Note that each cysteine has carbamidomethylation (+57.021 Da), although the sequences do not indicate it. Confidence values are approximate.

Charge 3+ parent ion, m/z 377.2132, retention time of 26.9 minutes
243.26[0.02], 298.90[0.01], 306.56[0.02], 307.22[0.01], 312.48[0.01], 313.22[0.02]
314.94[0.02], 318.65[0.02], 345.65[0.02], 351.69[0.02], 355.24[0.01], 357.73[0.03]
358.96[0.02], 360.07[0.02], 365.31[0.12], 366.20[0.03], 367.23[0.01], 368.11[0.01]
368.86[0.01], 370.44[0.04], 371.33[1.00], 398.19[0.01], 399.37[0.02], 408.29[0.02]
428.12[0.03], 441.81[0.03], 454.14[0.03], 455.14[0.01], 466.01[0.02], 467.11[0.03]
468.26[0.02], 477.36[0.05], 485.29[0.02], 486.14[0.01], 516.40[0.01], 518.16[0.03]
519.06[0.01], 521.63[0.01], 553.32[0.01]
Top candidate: KYPEPSLAPK
ID confidence: favoured
Measured neutral mass: 1128.618 Da
Marked peaks: 306.56 [y6^2] | 351.69 [b6^2] | 408.29 [b7^2] | 428.12 [y4] | 518.16 [b4] | 519.06 [b4 13C]

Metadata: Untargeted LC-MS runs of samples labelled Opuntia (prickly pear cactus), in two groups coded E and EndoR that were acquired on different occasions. Proteins were subjected to digestion with trypsin. Fragment ions were generated by CID. Fragment tolerance: 0.5 m/z.